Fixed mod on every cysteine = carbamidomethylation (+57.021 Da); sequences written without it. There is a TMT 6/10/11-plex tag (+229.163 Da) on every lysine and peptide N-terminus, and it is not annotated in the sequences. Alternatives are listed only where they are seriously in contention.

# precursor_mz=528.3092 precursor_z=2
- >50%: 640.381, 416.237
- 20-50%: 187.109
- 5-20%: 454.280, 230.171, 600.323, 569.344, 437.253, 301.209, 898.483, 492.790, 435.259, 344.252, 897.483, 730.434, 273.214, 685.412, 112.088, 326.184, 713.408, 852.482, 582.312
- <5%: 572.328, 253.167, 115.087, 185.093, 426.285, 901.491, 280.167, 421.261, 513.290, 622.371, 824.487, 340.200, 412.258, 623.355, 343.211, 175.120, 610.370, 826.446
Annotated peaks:
ion	m/z
imm(R-NH3)	112.088
int(PS)	185.093
y2	187.109
cleaved tag	230.171
a1	273.214
b1	301.209
y3-NH3	326.184
y3	343.211
b2	416.237
b6^2	435.259
int(PSLR)	454.280
b3	513.290
a4	572.328
b4-H2O	582.312
b4	600.323
y6-H2O	622.371
y6-NH3	623.355
y6	640.381
a5	685.412
b5	713.408
b6-NH3	852.482
Proposed peptide: ADPSLRPA - confident
Formula: C43[13C]4H79N12[15N]O14; Theoretical neutral mass: 1054.5974 Da; Matched intensity: 77%; Bond coverage: 6 of 7; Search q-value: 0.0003; Observed mass: 1054.604 Da

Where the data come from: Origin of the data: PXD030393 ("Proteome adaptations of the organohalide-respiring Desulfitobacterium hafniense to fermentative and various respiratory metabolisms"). organism=Desulfitobacterium hafniense DCB-2. Experimental condition: strain: DCB-2; material: cells; extract: OFF-Gel peptide fraction; fraction: 07. The proteins had been digested by trypsin. Instrument and fragmentation method: Orbitrap Fusion Lumos, HCD.